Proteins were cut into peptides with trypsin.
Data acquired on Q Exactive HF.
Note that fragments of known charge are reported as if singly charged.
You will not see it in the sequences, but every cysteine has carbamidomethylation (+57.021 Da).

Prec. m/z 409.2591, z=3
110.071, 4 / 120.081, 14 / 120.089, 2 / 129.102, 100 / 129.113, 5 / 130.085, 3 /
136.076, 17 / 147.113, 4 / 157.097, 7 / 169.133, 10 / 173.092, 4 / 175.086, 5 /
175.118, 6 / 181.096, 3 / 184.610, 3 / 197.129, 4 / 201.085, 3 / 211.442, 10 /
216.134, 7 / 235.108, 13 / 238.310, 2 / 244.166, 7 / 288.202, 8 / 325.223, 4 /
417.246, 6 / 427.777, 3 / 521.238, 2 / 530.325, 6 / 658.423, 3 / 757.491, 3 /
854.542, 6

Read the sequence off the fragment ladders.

Taking the precursor at m/z 409.2591 with its charge of 3+, we get a neutral mass of 1224.755 Da.

Here is the y series, read from the C-terminus and starting from water plus a proton (19.018):
y1 175.118: +156.100 = R
y2 288.202: +113.084 = L/I
y3 417.246: +129.044 = E
y4 530.325: +113.079 = L/I
y5 658.423: +128.098 = K
y6 757.491: +99.068 = V
y7 854.542: +97.051 = P
MH+ - last y ion: 371.22 = a gap that this step does not resolve

Putting the steps together: [371.22]PVKLELR. This is not a full sequence. Leu and Ile weigh the same, so both are written L.

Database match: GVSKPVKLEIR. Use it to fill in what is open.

GVSK accounts for the 371.22 gap (calc. 371.217).
Its calculated mass is 1224.755 Da, and the precursor gives 1224.755.

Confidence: firm
Assignments: a(2) at 129.102, PV-CO internal at 169.133, y(2) at 288.202, b(2) at 157.097, a(3) at 216.134, y(1) at 175.118, y(7) at 854.542, y(3) at 417.246, y(4) at 530.325, R immonium at 129.113, PV internal at 197.129, KPV internal at 325.223, y(6) at 757.491, y(5) at 658.423, y(7)²⁺ at 427.777